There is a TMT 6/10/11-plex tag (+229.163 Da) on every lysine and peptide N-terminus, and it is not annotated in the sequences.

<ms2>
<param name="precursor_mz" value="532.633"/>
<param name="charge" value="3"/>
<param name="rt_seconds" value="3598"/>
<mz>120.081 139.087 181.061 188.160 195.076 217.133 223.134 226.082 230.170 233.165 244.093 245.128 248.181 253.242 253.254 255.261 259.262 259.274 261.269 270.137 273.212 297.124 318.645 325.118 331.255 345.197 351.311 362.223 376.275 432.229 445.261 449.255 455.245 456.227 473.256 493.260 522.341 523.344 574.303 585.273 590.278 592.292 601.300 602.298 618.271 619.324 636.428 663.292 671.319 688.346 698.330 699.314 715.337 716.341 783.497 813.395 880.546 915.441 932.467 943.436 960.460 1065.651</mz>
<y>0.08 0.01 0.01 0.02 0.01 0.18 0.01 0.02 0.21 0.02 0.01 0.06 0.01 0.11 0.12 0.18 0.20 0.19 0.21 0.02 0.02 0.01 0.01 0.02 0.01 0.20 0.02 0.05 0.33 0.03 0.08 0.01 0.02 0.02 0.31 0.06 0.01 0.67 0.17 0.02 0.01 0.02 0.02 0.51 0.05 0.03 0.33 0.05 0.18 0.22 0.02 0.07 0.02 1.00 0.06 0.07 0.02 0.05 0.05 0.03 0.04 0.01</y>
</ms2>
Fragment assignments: 716.34: b4 | 523.34: y2 | 602.30: b3 | 376.28: y1 | 636.43: y3 | 473.26: b2 | 688.35: a4 | 230.17: whole tag | 345.20: b1 | 217.13: int PF-CO | 574.30: a3 | 120.08: imm(F) | 445.26: a2 | 699.31: b4-NH3 | 813.40: b5 | 245.13: int PF | 783.50: y4 | 932.47: a6 | 960.46: b6 | 943.44: b6-NH3 | 226.08: int EN-H2O | 585.27: b3-NH3 | 455.25: b2-H2O | 698.33: b4-H2O | 880.55: y5 | 456.23: b2-NH3 | 244.09: int EN
Likeliest peptide: DQENPFIFK - confident
PTMs: only the fixed ones
Explained intensity: 72%
Backbone bonds with an ion: 8 of 8
Specificity: one end was not made by the enzyme
Stretches of unproven order: none

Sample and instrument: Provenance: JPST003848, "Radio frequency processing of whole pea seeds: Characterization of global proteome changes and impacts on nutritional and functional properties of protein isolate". Sample origin: Lathyrus oleraceus subsp. oleraceus. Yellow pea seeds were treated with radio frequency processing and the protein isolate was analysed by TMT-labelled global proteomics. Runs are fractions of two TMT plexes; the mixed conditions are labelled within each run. Recorded for this sample: material: seed protein isolate. The sample was digested using trypsin. Spectra from Q Exactive.